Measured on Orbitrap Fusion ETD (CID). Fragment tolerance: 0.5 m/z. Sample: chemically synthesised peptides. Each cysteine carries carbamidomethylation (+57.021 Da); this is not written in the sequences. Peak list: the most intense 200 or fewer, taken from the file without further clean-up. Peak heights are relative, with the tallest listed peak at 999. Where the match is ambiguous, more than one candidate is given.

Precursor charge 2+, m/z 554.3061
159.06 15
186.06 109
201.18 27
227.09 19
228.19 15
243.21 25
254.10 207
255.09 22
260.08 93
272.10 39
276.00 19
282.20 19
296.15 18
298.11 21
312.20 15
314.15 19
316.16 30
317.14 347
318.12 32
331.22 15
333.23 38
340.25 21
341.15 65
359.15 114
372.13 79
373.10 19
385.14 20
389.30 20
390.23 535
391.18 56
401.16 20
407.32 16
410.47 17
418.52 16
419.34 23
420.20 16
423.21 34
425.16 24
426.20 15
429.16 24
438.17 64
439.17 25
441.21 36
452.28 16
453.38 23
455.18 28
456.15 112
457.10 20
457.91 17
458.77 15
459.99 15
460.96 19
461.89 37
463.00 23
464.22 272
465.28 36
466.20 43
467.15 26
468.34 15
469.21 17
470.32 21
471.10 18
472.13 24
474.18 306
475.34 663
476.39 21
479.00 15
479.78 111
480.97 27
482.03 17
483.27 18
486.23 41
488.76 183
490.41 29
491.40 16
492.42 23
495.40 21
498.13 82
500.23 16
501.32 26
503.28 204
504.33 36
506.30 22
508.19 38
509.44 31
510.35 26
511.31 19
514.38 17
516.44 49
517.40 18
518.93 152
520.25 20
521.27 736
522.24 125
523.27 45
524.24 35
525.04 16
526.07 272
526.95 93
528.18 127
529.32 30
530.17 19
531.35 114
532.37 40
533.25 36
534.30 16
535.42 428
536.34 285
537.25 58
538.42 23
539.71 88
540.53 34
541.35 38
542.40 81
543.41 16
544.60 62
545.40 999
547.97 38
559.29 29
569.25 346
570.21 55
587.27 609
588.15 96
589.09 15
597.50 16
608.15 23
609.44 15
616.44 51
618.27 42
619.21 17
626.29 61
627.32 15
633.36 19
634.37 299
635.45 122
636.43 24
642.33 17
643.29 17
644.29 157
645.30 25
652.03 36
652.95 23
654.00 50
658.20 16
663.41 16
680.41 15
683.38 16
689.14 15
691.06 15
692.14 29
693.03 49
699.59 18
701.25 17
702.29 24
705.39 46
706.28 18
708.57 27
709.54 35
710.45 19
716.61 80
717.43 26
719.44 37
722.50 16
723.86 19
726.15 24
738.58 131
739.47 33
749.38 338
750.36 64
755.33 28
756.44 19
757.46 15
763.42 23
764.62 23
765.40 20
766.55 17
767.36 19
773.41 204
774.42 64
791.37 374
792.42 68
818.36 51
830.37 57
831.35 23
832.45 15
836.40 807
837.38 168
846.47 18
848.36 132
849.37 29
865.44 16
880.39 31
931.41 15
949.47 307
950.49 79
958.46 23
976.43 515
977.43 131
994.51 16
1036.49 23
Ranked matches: {"ASLSDIGFGKL": "high, 99%"}
PTMs: none | Theoretical neutral mass: 1106.5972 Da | Error: +0.4 ppm | Backbone bonds with an ion: 10 of 10 | Specificity: one end was not made by the enzyme
Peak annotations: y2 +KL at 260.08, y3 +G at 317.14, y4 +F at 464.22, y5 +G at 521.27, y6 +I at 634.37, y7 +D at 749.38, y8 +S at 836.40, y9 +L at 949.47, y9++ at 475.34, y10 +S at 1036.49, y10++ at 518.93, b3 +ASL at 272.10, b4 +S at 359.15, b5 +D at 474.18, b6 +I at 587.27, b7 +G at 644.29, b8 +F at 791.37, b9 +G at 848.36, b10 +K at 976.43, b10++ at 488.76, y5-H2O at 503.28, y8-H2O at 818.36, b3-H2O at 254.10, b4-H2O at 341.15, b5-H2O at 456.15, b6-H2O at 569.25, b7-H2O at 626.29, b8-H2O at 773.41, b9-H2O at 830.37, b10-H2O at 958.46, precursor-H2O++ at 545.40, b5-H2O M+1 at 457.10, y4 M+1 at 465.28, y5 M+1 at 522.24, b6-H2O M+1 at 570.21, b6 M+1 at 588.15, b7-H2O M+1 at 627.32, y6 M+1 at 635.45, b7 M+1 at 645.30, y7 M+1 at 750.36, b8-H2O M+1 at 774.42, b8 M+1 at 792.42, b9-H2O M+1 at 831.35, y8 M+1 at 837.38, b9 M+1 at 849.37, y9 M+1 at 950.49, b10 M+1 at 977.43